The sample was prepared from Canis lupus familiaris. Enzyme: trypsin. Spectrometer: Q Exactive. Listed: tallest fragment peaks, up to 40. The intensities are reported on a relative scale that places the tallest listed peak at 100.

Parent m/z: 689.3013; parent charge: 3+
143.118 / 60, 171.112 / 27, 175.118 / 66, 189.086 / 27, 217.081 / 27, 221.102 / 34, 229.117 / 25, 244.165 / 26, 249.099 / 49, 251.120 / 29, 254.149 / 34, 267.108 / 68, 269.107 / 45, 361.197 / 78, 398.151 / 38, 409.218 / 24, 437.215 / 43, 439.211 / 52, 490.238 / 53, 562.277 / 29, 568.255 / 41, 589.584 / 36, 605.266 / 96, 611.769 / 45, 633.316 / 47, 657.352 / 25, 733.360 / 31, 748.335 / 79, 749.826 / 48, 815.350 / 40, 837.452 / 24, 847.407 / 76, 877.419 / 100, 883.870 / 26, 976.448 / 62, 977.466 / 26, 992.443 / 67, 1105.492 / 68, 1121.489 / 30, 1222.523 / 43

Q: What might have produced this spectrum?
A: AVEHMFETEDGSKDEWR (0.99)

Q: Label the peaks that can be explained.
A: y7 877.419 | y4 605.266 | y2 361.197 | EH internal 267.108 | y8 992.443 | y1 175.118 | a2 143.118 | y3 490.238 | y7++ 439.211 | EH-H2O internal 249.099 | y12++ 749.826 | y10++ 611.769 | HM internal 269.107 | b4 437.215 | y10 1222.523 | b5 568.255 | y13++ 815.350 | EHM internal 398.151 | y14+++ 589.584 | y5 733.360 | y9 1121.489 | b2 171.112 | y14++ 883.870 | VE internal 229.117 | a4 409.218